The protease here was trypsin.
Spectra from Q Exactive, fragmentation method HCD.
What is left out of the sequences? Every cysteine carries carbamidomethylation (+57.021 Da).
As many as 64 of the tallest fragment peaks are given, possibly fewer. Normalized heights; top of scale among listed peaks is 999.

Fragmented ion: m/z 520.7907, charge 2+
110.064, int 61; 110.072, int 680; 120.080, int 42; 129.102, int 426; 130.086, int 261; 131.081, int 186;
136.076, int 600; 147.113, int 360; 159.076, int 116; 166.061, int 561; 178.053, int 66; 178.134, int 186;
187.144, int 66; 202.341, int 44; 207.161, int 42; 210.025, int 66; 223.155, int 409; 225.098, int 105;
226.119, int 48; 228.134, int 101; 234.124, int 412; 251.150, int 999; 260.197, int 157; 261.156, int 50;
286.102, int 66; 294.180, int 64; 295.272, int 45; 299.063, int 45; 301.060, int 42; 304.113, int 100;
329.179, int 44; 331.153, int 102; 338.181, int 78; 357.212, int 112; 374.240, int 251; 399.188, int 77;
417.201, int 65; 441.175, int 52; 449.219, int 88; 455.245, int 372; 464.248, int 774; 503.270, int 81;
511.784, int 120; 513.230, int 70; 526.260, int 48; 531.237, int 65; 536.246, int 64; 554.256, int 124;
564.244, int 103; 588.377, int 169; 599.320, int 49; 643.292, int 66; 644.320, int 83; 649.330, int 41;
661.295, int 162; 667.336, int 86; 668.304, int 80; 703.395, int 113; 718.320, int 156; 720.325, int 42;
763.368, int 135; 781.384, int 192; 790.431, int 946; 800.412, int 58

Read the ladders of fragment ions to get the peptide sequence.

Precursor m/z = 520.7907, charge = 2+, neutral mass = 1039.567 Da.

Stepping through the y ions from the C-terminus, beginning from water plus a proton (19.018):
y1 147.113: +128.095 = K
y2 260.197: +113.084 = L/I
y3 374.240: +114.043 = N
y5 588.377: +214.137 = possibly L/I + T (order not shown)
y6 703.395: +115.018 = D
y7 790.431: +87.036 = S
Going from the last y ion to the whole peptide (MH+): 250.14 = possibly H + L/I (order not shown)

b ladder from the N-terminus, baseline proton = 1.007:
b2 251.150: +250.143 = possibly H + L/I (order not shown)
b3 338.181: +87.031 = S
b5 554.256: +216.075 = possibly D + T, or E + S (order not shown)
b6 667.336: +113.080 = L/I
b7 781.384: +114.048 = N
From the last b ion to the whole peptide (MH+, less water): 241.18 = possibly K + L/I (order not shown)

b 554.256 plus y 588.377 differs from the neutral mass plus two protons by 101.05 = T

Combined: <250.143>SDTLNLK. These steps give only the mass of each gap. Each L may be isoleucine.

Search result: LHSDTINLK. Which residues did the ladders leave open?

LH accounts for the 250.143 gap (calc. 250.143).
Whole peptide: calculated 1039.566 Da, measured 1039.567.

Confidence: 0.99
Explained peaks: 110.072: Imm-H | 129.102: y1-H2O | 130.086: y1-NH3 | 147.113: y1 | 223.155: a2 | 225.098: HS internal | 228.134: IN internal | 251.150: b2 | 260.197: y2 | 286.102: SDT-H2O internal | 304.113: SDT internal | 329.179: TIN internal | 338.181: b3 | 357.212: y3-NH3 | 374.240: y3 | 417.201: SDTI internal | 441.175: HSDT internal | 455.245: y8-H2O 2+ | 464.248: y8 2+ | 511.784: precursor-H2O 2+ | 526.260: a5 | 536.246: b5-H2O | 554.256: b5 | 588.377: y5 | 649.330: b6-H2O | 667.336: b6 | 703.395: y6 | 763.368: b7-H2O | 781.384: b7 | 790.431: y7